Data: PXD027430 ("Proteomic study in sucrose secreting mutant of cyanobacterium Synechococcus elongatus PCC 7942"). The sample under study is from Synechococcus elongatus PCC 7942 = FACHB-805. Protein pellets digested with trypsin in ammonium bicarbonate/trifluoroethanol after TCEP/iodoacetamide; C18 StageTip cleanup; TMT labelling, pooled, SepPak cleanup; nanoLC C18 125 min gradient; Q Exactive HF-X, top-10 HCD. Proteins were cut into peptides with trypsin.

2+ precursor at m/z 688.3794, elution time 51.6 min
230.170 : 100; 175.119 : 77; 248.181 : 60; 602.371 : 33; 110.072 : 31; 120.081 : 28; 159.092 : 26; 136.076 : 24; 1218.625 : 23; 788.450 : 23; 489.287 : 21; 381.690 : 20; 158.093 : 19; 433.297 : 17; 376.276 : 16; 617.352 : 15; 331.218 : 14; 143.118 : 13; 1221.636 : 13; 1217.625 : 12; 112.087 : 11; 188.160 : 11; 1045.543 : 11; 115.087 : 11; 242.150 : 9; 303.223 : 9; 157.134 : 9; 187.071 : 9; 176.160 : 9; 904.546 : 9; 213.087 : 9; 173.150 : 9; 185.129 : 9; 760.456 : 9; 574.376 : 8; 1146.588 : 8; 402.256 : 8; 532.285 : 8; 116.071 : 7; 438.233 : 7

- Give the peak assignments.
  112.087 immonium R-NH3, 158.093 y1-NH3+, 159.092 immonium W, 175.119 y1+, 230.170 tag ion, 303.223 a1+, 331.218 b1+, 402.256 b2+, 489.287 b3+, 574.376 a4+, 602.371 b4+, 760.456 a5+, 788.450 b5+, 1045.543 y9+

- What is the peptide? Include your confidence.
    [TMT6plex]-TASLWLQGDR (99%)

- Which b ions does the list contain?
  b1, b2, b3, b4 and b5.